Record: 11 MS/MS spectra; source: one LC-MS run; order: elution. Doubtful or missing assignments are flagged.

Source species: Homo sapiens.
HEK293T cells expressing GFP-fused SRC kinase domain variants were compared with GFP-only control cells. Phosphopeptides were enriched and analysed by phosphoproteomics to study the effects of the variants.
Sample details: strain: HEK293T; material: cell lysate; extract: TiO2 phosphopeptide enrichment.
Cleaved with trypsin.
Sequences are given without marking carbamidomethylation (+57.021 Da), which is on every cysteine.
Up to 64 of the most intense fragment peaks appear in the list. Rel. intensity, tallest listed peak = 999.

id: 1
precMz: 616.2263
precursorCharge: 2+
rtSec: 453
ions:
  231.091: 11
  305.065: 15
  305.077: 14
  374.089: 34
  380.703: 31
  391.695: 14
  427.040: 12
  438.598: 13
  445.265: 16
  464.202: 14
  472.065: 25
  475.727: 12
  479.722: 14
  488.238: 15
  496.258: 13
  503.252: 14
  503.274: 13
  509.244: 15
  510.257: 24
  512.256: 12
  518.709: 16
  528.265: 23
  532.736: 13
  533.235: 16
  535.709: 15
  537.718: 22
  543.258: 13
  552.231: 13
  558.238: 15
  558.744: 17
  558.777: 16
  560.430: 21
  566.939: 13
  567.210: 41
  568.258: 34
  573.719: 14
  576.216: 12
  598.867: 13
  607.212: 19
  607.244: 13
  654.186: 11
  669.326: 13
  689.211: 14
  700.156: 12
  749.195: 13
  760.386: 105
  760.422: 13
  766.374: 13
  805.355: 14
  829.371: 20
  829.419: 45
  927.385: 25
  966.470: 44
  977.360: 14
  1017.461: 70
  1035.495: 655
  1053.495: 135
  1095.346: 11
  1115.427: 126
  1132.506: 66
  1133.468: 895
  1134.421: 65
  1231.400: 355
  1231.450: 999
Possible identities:
1) S[+79.9663]HS[+79.9663]PMSNRR 90%
Molecular formula: C41H72N18O20P2S | Bond coverage: 5 of 8 | Organism: Homo sapiens | Measured neutral mass: 1230.438 Da
Assignments:
b2 305.065
b3-H3PO4 374.089
y6²⁺ 380.703
y3 445.265
y7²⁺ 464.202
b3 472.065
y8²⁺ 532.736
y8²⁺+i 533.235
prec-H2O²⁺ 607.212
b6-H3PO4 689.211
b5 700.156
y6 760.386
y7-H3PO4 829.419
y7 927.385
y8-H3PO4 966.470
prec 1231.450

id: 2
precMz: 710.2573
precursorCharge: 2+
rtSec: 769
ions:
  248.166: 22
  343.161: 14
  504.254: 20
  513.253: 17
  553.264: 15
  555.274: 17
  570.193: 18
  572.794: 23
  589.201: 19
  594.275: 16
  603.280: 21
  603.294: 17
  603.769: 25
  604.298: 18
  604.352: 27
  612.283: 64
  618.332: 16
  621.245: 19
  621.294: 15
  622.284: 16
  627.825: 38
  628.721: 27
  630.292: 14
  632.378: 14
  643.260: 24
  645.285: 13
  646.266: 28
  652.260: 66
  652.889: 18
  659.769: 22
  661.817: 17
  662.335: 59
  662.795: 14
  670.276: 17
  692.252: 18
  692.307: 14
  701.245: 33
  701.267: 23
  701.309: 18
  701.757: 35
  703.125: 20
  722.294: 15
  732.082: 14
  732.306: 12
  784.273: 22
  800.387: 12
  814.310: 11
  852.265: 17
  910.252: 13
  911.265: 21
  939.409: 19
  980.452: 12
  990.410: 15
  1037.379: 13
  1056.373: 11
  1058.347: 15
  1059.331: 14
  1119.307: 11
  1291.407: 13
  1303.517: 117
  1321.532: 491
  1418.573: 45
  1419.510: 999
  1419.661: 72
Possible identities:
1) KS[+79.9663]STSGSDFDT[+79.9663]K 15%
2) KS[+79.9663]STSGS[+79.9663]DFDTK 15%
3) KSS[+79.9663]TSGSDFDT[+79.9663]K 15%
4) KSS[+79.9663]TSGS[+79.9663]DFDTK 15%
Measured neutral mass: 1418.500 Da
Assignments, assuming the first:
prec-H2O²⁺ 701.245
prec-NH3²⁺ 701.757
b8-H3PO4 732.306
y9-H3PO4 939.409
y9 1037.379
y11 1291.407
prec 1419.510

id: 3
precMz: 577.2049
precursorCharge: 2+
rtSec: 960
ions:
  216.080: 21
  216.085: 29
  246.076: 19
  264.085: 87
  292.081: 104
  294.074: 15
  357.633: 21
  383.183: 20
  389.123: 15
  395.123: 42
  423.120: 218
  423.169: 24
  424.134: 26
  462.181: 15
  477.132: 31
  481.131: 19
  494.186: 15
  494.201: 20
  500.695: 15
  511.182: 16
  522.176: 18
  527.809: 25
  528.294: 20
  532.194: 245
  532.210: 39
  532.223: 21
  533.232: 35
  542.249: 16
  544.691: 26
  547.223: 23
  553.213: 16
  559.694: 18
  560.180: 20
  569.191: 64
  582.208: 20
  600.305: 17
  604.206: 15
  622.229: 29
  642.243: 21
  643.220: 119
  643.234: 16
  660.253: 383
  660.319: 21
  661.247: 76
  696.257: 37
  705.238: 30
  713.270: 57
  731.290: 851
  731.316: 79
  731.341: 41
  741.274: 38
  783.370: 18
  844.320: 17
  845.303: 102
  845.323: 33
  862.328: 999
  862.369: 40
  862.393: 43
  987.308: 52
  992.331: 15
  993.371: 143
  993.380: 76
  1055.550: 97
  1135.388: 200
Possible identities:
1) CMMAQY[+79.9663]NR 99%
Molecular formula: C42H69N14O16PS3 | Bond coverage: 5 of 7 | Organism: Homo sapiens | Measured neutral mass: 1152.395 Da
Assignments:
a2 264.085
b2 292.081
y5-NH3²⁺ 357.633
a3 395.123
b3 423.120
y3 532.194
b5-H2O 604.206
y4-H2O 642.243
y4-NH3 643.220
y4 660.253
y5 731.290
y6-NH3 845.303
y6 862.328
y7 993.371

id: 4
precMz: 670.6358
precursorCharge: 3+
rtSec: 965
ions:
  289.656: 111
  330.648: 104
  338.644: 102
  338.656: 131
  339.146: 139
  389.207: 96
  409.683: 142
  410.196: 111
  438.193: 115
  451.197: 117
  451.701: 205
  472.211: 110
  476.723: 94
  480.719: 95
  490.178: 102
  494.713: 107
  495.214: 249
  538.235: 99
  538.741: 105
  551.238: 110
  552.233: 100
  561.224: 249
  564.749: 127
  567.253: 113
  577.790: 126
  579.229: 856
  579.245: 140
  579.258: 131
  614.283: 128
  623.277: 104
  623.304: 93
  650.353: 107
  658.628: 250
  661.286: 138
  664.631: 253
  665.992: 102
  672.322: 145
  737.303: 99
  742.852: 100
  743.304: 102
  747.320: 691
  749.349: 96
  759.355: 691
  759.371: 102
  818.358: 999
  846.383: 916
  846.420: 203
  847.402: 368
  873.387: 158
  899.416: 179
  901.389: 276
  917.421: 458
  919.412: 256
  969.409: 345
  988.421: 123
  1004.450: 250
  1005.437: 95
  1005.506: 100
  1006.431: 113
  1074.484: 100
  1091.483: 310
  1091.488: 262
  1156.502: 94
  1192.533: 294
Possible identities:
1) RS[+79.9663]PSAPAATSSASSSTSSYK 90%
2) RSPS[+79.9663]APAATSSASSSTSSYK 5%
Molecular formula: C78H129N24O36P | Bond coverage: 10 of 19 | Organism: Homo sapiens | Measured neutral mass: 2008.886 Da
Assignments, assuming the first:
b6-H3PO4²⁺ 289.656
b6²⁺ 338.644
b8²⁺ 409.683
b9-H2O²⁺ 451.197
b4-H2O 490.178
b10-H2O²⁺ 494.713
b10-NH3²⁺ 495.214
b11-H2O²⁺ 538.235
b11-H2O²⁺+i 538.741
a5 551.238
b5-H2O 561.224
b5 579.229
y13-H2O²⁺ 623.277
b14-NH3²⁺ 661.286
prec-H2O³⁺ 664.631
y6 672.322
y16-H2O²⁺ 742.852
b7 747.320
y7 759.355
b8 818.358
y8 846.383
y9-H2O 899.416
b9-H2O 901.389
y9 917.421
b9 919.412
b10-H2O 988.421
y10 1004.450
b10 1006.431
y11 1091.483
y12 1192.533

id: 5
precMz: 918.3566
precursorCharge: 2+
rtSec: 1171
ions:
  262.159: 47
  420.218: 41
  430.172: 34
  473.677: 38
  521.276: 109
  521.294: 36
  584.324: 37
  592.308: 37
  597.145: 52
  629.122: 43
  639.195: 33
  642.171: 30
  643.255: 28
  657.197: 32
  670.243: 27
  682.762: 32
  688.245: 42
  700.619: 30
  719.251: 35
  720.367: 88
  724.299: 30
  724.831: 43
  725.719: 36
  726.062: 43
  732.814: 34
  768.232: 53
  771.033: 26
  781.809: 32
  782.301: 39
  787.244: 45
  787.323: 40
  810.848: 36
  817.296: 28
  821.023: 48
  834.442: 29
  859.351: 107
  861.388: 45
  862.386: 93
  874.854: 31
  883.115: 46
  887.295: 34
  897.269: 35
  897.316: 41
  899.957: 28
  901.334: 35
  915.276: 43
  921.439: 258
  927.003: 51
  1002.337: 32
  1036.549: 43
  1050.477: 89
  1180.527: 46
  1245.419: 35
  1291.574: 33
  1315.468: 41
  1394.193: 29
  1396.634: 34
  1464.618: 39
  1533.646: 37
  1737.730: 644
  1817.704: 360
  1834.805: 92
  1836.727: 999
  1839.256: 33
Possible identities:
1) SWSS[+79.9663]EEESNQATGTSR 60%
2) SWS[+79.9663]SEEESNQATGTSR 35%
Organism: Homo sapiens | Measured neutral mass: 1834.699 Da
Assignments, assuming the first:
y4 420.218
b4-H3PO4 430.172
y5 521.276
y6 592.308
b5-H2O 639.195
b5 657.197
b6-H3PO4 688.245
y7 720.367
y14-H3PO4²⁺ 732.814
b6-H2O 768.232
y14²⁺ 781.809
b7-H3PO4 817.296
y15²⁺ 874.854
b7-H2O 897.269
b7 915.276
y9 921.439
y10 1050.477
b11 1315.468
y14-H3PO4 1464.618

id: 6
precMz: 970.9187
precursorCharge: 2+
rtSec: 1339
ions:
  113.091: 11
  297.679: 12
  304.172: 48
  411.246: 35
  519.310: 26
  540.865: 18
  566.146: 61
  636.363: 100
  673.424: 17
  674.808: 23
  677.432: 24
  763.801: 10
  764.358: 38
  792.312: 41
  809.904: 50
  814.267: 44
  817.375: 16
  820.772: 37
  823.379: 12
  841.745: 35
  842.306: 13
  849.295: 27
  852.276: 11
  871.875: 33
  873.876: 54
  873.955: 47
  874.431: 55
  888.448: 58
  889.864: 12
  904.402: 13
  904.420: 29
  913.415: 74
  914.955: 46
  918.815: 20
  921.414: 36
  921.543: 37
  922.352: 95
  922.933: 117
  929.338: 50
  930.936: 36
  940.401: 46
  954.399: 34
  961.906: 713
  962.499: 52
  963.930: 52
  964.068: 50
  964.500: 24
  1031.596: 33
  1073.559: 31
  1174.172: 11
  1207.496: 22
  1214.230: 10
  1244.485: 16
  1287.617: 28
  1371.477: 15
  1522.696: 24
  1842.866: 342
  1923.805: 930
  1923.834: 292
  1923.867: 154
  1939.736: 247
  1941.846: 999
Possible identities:
1) QAS[+79.9663]TDAGTAGALT[+79.9663]PQHVR 60%
2) QAST[+79.9663]DAGTAGALT[+79.9663]PQHVR 30%
Organism: Homo sapiens | Measured neutral mass: 1939.823 Da
Assignments, assuming the first:
y3 411.246
b5-NH3 566.146
y5 636.363
y6 817.375
b11-H3PO4 913.415
prec-H2O²⁺ 961.906
b13-H3PO4 1207.496
y12 1287.617

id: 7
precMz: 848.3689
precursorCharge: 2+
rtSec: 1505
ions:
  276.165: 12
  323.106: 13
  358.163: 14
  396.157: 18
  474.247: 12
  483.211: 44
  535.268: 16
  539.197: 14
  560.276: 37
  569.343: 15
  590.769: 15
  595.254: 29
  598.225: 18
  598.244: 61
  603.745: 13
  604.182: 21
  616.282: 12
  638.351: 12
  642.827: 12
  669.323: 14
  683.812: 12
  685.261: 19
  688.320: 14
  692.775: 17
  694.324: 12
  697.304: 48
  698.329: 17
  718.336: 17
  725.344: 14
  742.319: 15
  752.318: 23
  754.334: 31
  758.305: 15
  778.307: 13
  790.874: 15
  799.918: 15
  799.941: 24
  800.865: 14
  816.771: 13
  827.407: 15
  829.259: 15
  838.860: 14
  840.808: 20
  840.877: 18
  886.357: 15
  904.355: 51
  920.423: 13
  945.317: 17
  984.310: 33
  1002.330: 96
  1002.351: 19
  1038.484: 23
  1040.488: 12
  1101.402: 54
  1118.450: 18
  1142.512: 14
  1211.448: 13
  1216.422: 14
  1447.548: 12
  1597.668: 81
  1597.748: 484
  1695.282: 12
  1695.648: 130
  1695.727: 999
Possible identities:
1) DVYLS[+79.9663]PRDDGYSTK 45%
2) DVYLSPRDDGYS[+79.9663]TK 5%
Measured neutral mass: 1694.723 Da
Assignments, assuming the first:
b5-H3PO4 560.276
y9 1038.484
prec 1695.727

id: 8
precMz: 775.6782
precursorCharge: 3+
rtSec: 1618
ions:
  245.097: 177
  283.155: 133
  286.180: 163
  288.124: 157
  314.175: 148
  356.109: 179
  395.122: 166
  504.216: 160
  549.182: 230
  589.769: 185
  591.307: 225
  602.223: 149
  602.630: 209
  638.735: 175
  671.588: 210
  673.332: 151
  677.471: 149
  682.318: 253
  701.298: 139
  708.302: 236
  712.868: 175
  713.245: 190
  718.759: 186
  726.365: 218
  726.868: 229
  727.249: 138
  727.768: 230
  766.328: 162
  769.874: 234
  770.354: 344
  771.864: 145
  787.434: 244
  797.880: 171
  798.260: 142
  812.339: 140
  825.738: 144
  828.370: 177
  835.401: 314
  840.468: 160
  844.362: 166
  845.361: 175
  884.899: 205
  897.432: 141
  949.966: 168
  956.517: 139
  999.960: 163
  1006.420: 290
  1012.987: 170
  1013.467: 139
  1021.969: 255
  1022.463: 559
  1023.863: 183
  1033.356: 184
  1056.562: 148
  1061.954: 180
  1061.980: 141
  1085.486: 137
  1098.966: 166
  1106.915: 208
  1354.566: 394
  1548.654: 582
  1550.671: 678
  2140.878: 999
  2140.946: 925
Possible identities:
1) AIEDEGGNPDEIEITS[+79.9663]EGNKK 55%
2) AIEDEGGNPDEIEIT[+79.9663]SEGNKK 35%
Organism: Homo sapiens | Measured neutral mass: 2324.013 Da
Assignments, assuming the first:
a3 286.180
b3 314.175
y13²⁺ 770.354
y16-H3PO4²⁺ 835.401
y18²⁺ 1006.420
y19-H3PO4²⁺ 1021.969
y19-H3PO4²⁺+i 1022.463
y19-H2O²⁺ 1061.954
y9 1085.486
y19 2140.878

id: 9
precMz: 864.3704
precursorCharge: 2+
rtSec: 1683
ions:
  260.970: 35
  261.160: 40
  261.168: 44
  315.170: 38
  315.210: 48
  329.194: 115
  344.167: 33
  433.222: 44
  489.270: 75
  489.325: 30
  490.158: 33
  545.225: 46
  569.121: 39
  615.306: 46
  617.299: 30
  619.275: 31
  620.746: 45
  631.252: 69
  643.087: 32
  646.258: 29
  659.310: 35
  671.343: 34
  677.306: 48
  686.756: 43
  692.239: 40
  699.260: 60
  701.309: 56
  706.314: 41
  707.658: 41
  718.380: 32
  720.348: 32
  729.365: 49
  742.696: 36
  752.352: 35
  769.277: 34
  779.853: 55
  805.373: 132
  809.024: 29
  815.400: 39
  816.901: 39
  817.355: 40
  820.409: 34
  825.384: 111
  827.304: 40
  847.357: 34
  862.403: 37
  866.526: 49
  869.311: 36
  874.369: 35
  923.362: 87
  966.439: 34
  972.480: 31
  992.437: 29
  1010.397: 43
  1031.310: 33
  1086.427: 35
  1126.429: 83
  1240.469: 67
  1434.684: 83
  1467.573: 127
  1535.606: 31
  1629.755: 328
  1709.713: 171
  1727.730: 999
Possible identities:
1) LFVENDSPS[+79.9663]DGGTPGR 80%
2) LFVENDSPSDGGT[+79.9663]PGR 10%
Organism: Homo sapiens | Measured neutral mass: 1726.726 Da
Assignments, assuming the first:
b2 261.160
y3 329.194
b4 489.270
y7 659.310
b6-NH3 701.309
b7 805.373
y9-H3PO4 825.384
y9 923.362
y10 1010.397
y14 1467.573
b15-H2O 1535.606
prec 1727.730

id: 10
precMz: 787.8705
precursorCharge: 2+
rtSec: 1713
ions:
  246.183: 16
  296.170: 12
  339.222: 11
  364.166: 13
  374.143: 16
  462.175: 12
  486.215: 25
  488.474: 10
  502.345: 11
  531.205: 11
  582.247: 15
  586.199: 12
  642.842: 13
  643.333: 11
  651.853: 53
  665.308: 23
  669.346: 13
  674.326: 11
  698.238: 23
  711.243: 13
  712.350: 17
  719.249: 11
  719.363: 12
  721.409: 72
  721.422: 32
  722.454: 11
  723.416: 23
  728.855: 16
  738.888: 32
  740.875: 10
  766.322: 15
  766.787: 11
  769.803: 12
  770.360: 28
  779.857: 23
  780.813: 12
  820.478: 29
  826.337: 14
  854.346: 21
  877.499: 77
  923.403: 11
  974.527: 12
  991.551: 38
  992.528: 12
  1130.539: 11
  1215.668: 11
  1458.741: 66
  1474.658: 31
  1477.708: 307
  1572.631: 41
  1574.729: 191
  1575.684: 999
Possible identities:
1) SSS[+79.9663]ELNGVSTTSVVK 75%
2) S[+79.9663]SSELNGVSTTSVVK 5%
Organism: Homo sapiens | Measured neutral mass: 1573.726 Da
Assignments, assuming the first:
y2 246.183
b5-H3PO4 486.215
y13-H3PO4²⁺ 651.853
b6 698.238
y7 721.409
prec-H3PO4²⁺ 738.888
y8 820.478
y9 877.499
y10-NH3 974.527
y10 991.551
y12-H2O 1215.668
prec 1574.729

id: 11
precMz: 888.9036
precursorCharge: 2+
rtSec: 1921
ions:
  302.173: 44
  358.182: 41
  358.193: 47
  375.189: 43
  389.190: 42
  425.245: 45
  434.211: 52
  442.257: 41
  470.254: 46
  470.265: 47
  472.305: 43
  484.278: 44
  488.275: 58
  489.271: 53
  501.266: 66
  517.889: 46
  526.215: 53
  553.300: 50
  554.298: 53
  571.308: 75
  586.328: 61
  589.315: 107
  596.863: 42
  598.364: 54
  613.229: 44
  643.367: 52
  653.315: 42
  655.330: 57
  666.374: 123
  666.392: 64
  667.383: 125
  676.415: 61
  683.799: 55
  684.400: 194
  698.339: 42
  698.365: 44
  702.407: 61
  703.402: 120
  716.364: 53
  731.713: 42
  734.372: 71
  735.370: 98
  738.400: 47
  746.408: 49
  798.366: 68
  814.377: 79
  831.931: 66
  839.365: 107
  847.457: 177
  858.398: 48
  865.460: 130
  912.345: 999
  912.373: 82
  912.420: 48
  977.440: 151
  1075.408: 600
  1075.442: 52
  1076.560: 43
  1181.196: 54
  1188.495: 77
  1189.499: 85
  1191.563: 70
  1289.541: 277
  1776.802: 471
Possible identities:
1) VTSSITIYPSDSSS[+79.9663]PR 55%
2) VTSSITIYPSDSS[+79.9663]SPR 15%
3) VTSSITIYPSDS[+79.9663]SSPR 15%
Organism: Homo sapiens | Measured neutral mass: 1775.793 Da
Assignments, assuming the first:
SIT internal 302.173
b4 375.189
b5-H2O 470.265
b5 488.275
b6-H2O 571.308
b6 589.315
y5 613.229
b7-H2O 684.400
b7 702.407
y8-H3PO4 814.377
y15²⁺ 839.365
b8-H2O 847.457
b8 865.460
y8 912.345
y9-H3PO4 977.440
y9 1075.408
y10 1188.495
y10+i 1189.499
y11-H3PO4 1191.563
y11 1289.541
prec 1776.802